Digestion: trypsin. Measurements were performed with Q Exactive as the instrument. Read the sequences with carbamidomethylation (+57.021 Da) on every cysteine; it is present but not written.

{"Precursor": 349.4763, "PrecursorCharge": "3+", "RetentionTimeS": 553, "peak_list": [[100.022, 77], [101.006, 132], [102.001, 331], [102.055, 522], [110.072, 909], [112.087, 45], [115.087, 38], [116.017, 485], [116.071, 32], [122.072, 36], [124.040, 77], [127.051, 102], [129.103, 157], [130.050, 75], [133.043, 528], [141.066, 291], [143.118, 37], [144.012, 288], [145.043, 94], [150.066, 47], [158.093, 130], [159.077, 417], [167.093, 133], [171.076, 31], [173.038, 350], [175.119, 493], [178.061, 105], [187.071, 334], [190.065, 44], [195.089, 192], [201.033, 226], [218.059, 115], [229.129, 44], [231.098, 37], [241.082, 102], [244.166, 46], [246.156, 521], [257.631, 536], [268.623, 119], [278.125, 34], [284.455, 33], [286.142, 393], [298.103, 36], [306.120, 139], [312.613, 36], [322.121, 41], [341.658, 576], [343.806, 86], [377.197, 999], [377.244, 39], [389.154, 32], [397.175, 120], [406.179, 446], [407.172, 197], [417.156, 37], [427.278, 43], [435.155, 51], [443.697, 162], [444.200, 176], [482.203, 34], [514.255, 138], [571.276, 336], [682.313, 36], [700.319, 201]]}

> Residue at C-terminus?
R, that is, arginine.

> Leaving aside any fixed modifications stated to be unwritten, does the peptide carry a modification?
Negative.

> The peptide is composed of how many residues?
9 amino acid residues.

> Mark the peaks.
175.119 y1 +R, 246.156 y2 +A, 377.197 y3 +M, 514.255 y4 +H, 257.631 y4²⁺, 571.276 y5 +G, 286.142 y5²⁺, 700.319 y6 +E, 443.697 y8²⁺ +GE, 218.059 b2 +CG, 158.093 y1-NH3, 229.129 y2-NH3, 682.313 y6-H2O, 341.658 y6-H2O²⁺, 406.179 y7-H2O²⁺, 133.043 a1, 190.065 a2, 159.077 int GE-CO, 167.093 int GH-CO, 187.071 int GE, 195.089 int GH, 102.055 E immonium, 110.072 H immonium, 112.087 R-NH3 immonium, 444.200 y8²⁺ iso1

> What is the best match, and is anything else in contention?
1. CGEEGHMAR, 99%

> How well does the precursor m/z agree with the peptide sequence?
That is an error of +0.1 ppm, since the calculated m/z is 349.4763.

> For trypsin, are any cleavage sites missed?
Count: 0.

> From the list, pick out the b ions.
b2.

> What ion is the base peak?
The peak at m/z 377.197 belongs to y3, i.e. the last 3 residues (MAR), charge 1+.